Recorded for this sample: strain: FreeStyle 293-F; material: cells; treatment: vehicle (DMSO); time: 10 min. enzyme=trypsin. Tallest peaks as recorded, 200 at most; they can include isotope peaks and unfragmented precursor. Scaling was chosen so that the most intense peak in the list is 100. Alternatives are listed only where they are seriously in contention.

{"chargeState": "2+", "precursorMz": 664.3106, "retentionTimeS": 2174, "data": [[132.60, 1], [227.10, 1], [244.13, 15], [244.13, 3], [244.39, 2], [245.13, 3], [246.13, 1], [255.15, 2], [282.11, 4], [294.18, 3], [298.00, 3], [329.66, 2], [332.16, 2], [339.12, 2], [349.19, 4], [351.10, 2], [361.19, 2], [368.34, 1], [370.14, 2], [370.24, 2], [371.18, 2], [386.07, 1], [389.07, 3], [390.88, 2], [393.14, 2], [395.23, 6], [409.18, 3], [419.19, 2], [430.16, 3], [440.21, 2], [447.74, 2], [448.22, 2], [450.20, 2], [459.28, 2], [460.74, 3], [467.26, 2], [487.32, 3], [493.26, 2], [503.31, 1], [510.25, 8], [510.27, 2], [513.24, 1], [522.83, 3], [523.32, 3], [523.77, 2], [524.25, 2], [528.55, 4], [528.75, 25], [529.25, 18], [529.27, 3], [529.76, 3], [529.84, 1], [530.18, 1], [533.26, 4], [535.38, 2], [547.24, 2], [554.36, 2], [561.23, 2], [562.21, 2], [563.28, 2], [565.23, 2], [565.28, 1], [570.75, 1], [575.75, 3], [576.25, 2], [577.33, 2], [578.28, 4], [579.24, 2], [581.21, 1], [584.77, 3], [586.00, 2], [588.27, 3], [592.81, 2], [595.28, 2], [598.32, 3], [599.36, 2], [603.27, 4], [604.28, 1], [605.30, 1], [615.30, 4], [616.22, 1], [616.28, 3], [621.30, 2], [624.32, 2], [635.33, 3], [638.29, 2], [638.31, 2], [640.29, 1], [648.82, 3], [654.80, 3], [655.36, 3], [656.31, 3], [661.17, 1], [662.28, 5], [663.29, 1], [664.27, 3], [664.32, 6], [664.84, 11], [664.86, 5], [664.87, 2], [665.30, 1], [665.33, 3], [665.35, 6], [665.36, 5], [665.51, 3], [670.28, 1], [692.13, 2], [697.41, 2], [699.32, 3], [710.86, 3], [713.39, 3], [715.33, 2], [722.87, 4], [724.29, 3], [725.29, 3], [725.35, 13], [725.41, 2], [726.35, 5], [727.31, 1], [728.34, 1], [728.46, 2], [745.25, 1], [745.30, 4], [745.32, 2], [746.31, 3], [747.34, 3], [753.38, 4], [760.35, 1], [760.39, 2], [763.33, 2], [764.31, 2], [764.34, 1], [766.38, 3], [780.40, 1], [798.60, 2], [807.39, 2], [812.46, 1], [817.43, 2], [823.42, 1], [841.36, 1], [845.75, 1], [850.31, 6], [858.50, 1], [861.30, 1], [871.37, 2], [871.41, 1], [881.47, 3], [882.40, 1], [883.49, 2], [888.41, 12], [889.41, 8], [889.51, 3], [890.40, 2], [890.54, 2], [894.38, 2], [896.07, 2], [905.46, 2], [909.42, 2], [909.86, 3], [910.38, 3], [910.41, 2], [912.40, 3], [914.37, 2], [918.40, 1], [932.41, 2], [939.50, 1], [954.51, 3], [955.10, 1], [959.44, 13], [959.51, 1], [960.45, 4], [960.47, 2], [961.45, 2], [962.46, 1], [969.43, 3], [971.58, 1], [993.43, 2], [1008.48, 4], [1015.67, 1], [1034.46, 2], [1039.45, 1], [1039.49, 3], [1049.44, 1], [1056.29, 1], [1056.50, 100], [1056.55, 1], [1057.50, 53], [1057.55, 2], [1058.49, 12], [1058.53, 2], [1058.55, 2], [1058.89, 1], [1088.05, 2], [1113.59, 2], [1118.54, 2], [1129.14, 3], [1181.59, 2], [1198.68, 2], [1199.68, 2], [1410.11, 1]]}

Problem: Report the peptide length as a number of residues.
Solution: Its length is 11 residues.

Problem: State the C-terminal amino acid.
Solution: Lysine [K].

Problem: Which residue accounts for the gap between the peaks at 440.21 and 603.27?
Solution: The residue mass of tyrosine (Y) is 163.06, which matches the gap of 163.06.

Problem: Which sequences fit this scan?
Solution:
1. [Carbamidomethyl]-DVPAYSQDTFK (confidence 0.85)

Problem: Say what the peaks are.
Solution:
244.13  a2
245.13  a2 isotope
246.13  a2 2nd isotope
294.18  y2
332.16  internal-PAY
395.23  y3
419.19  internal-PAYS
440.21  b4
450.20  internal-AYSQ
510.25  y4
528.75  y9^2
529.25  y9^2 isotope
578.28  y10^2
603.27  b5
638.31  y5
662.28  internal-PAYSQD
663.29  internal-PAYSQD isotope
664.32  parent^2
725.35  y6
726.35  y6 isotope
871.37  y7-NH3
888.41  y7
959.44  y8
960.45  y8 isotope
961.45  y8 2nd isotope
1034.46  b9
1039.49  y9-NH3
1056.50  y9
1057.50  y9 isotope

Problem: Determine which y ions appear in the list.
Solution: y2, y3, y4, y5, y6, y7, y8, y9 and y10.

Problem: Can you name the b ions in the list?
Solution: b4, b5 and b9.

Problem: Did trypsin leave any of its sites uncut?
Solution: Count: 0.